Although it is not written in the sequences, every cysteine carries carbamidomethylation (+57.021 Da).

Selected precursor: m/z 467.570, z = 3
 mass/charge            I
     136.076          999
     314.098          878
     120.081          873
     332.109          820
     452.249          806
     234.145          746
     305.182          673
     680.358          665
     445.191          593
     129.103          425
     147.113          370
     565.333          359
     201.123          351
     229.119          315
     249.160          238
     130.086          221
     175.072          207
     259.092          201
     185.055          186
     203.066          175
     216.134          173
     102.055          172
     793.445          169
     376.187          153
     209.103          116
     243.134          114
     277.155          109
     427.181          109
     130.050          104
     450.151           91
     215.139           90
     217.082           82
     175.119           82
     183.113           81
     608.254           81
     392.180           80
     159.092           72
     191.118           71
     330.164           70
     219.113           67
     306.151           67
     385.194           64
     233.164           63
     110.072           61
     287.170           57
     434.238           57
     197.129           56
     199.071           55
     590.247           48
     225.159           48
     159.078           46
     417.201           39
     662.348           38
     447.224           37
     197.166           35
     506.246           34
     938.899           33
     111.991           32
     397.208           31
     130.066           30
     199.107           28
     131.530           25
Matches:
- DSELYLDLFASK (high, 99%)
Mods: none | Theoretical neutral mass: 1399.6871 Da | Intensity explained: 89% | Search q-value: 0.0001 | Taxon: Danio rerio | Residues whose order the peaks leave open: D1-S2
Peak assignments: 147.113 = y1+ | 234.145 = y2+ | 305.182 = y3+ | 452.249 = y4+ | 565.333 = y5+ | 680.358 = y6+ | 793.445 = y7+ | 203.066 = b2+ | 332.109 = b3+ | 445.191 = b4+ | 608.254 = b5+ | 129.103 = y1-H2O+ | 130.086 = y1-NH3+ | 216.134 = y2-H2O+ | 287.170 = y3-H2O+ | 434.238 = y4-H2O+ | 662.348 = y6-H2O+ | 185.055 = b2-H2O+ | 314.098 = b3-H2O+ | 427.181 = b4-H2O+ | 590.247 = b5-H2O+ | 175.072 = a2+ | 159.078 = int AS | 191.118 = int FA-CO | 199.071 = int SE-H2O | 201.123 = int LD-CO | 215.139 = int EL-CO | 217.082 = int SE | 219.113 = int FA | 229.119 = int LD | 243.134 = int EL | 249.160 = int LY-CO | 277.155 = int LY | 330.164 = int SEL | 376.187 = int DLF | 392.180 = int YLD | 447.224 = int DLFA | 102.055 = E immonium | 120.081 = F immonium | 136.076 = Y immonium

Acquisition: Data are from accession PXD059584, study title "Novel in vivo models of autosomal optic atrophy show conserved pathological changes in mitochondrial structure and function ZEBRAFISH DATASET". Organism: Danio rerio. Digestion protease: trypsin. MS/MS acquired on Q Exactive. The software merged each recognised isotope cluster into one peak at charge 1.